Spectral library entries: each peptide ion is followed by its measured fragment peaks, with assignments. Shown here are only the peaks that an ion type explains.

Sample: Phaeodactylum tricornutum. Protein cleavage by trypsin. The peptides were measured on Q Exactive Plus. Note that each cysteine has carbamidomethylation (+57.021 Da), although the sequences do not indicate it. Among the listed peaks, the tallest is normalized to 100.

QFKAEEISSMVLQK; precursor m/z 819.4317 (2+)
<peaks>
'120.080' '25' (Imm-F)
'129.102' '100' (y1-H2O)
'130.086' '17' (y1-NH3)
'147.112' '24' (y1)
'173.127' '3' (IS-CO internal)
'200.138' '4' (KA internal)
'201.122' '8' (IS internal)
'242.149' '10' (LQ internal)
'248.138' '20' (a2)
'257.161' '14' (y2-H2O)
'258.123' '14' (b2-H2O)
'258.144' '21' (y2-NH3)
'275.170' '12' (y2)
'330.128' '5' (AEE internal)
'386.217' '8' (b3-H2O)
'388.254' '25' (y3)
'457.255' '4' (b4-H2O)
'458.237' '12' (b4-NH3)
'475.262' '3' (b4)
'487.322' '9' (y4)
'681.862' '9' (y12(2+))
'792.421' '12' (y7)
'810.420' '13' (precursor-H2O(2+))
'810.919' '20' (precursor-NH3(2+))
'829.392' '8' (b7-NH3)
'905.500' '8' (y8)
'1002.487' '3' (b9-H2O)
'1003.469' '4' (b9-NH3)
'1034.545' '4' (y9)
'1151.538' '5' (b10)
'1163.585' '12' (y10)
'1232.580' '4' (b11-H2O)
'1233.581' '5' (b11-NH3)
'1234.632' '14' (y11)
'1362.719' '8' (y12)
</peaks>
Probability correct: 99%